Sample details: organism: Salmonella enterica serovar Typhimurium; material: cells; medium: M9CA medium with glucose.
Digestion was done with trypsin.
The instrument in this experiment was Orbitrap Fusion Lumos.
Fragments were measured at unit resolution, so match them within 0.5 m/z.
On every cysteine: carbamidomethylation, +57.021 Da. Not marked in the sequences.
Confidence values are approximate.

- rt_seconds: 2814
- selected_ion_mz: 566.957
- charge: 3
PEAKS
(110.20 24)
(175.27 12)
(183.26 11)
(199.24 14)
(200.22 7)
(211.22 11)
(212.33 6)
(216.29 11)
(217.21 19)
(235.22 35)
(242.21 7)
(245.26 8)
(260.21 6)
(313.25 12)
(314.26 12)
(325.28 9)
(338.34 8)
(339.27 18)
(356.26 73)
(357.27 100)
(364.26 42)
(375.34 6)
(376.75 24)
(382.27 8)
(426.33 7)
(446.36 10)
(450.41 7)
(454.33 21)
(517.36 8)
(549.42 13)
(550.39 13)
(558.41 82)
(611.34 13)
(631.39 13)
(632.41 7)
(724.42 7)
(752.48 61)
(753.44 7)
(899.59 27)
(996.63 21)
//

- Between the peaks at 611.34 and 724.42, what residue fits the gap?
  Between the peaks lies a gap of 113.08, matching leucine or isoleucine (L/I), for which the residue mass is 113.08.

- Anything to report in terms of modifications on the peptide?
  Yes. Reportable: oxidation on M3.

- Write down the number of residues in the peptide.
  The peptide has 16 residues.

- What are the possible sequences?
  - HVM(+15.99)VAGIESQNAASIR, 99%

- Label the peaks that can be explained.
  * 175.27 = y1
* 242.21 = b4^2+
* 356.26 = a3
* 375.34 = y3
* 446.36 = y4
* 517.36 = y5
* 611.34 = b6
* 631.39 = y6
* 724.42 = b7

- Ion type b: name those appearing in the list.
  b4, b6 and b7.

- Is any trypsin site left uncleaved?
  Count: 0.